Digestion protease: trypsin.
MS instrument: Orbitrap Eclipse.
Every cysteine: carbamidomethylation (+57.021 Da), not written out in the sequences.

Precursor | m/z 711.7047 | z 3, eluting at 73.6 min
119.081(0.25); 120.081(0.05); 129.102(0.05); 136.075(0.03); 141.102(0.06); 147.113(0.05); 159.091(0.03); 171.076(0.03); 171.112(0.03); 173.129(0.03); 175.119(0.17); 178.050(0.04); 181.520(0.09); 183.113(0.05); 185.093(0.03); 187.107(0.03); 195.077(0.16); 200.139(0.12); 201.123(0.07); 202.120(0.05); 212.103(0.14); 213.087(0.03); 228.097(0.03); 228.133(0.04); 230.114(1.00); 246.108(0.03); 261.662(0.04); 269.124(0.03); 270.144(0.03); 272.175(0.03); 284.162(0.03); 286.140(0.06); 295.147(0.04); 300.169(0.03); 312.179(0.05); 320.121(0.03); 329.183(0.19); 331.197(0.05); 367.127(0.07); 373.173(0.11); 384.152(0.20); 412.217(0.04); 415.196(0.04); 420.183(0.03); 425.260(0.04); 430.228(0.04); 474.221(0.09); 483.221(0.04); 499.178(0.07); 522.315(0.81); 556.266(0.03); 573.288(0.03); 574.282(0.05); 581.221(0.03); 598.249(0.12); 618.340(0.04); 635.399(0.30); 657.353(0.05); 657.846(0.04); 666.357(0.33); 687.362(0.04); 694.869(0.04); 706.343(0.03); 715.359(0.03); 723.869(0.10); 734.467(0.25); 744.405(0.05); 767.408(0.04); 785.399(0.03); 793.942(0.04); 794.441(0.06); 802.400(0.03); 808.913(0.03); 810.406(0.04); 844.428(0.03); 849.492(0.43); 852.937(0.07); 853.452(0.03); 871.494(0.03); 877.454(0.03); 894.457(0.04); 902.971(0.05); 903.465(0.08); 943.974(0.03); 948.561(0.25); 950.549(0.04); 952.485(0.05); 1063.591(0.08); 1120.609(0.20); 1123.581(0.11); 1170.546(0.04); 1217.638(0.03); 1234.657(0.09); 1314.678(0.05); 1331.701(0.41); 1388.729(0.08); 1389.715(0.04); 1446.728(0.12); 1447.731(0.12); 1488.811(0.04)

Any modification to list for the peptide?
No, nothing to report.

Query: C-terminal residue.
Arginine (R).

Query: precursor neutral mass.
Neutral mass: 2132.092 Da; formula: (m/z − 1.00728) × 3.

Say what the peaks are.
175.119 y1+, 312.179 y2+, 425.260 y3+, 522.315 y4+, 261.662 y4++, 635.399 y5+, 734.467 y6+, 849.492 y7+, 948.561 y8+, 1063.591 y9+, 1120.609 y10+, 1234.657 y11+, 1331.701 y12+, 666.357 y12++, 1446.728 y13+, 723.869 y13++, 808.913 y15++, 902.971 y17++, 952.485 y18++, 230.114 b2+, 329.183 b3+, 430.228 b4+, 574.282 b6+, 687.362 b7+, 802.400 b8+, 295.147 y2-NH3+, 1217.638 y11-NH3+, 1314.678 y12-NH3+, 657.353 y12-H2O++, 657.846 y12-NH3++, 715.359 y13-NH3++, 894.457 y17-NH3++, 943.974 y18-NH3++, 212.103 b2-H2O+, 213.087 b2-NH3+, 412.217 b4-H2O+, 556.266 b6-H2O+, 202.120 a2+, 171.112 internal GI, 173.129 internal VT-CO, 183.113 internal VT-H2O, 200.139 internal QV-CO, 201.123 internal VT, 228.097 internal TSG-H2O, 228.133 internal QV, 246.108 internal TSG, 269.124 internal PNG, 286.140 internal GID, 373.173 internal SGID, 384.152 internal DPNG, 483.221 internal PNGDV, 598.249 internal PNGDVD, 903.465 y17++ isotope, 1447.731 y13+ isotope

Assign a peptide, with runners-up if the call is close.
1. TQVTSGIDPNGDVDVLPLHR [0.99]

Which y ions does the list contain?
y1, y2, y3, y4, y5, y6, y7, y8, y9, y10, y11, y12, y13, y15, y17 and y18.

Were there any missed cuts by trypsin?
No, none.

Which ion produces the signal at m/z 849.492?
mz=849.492; ion=y7+; description=the last 7 residues (DVLPLHR), charge 1+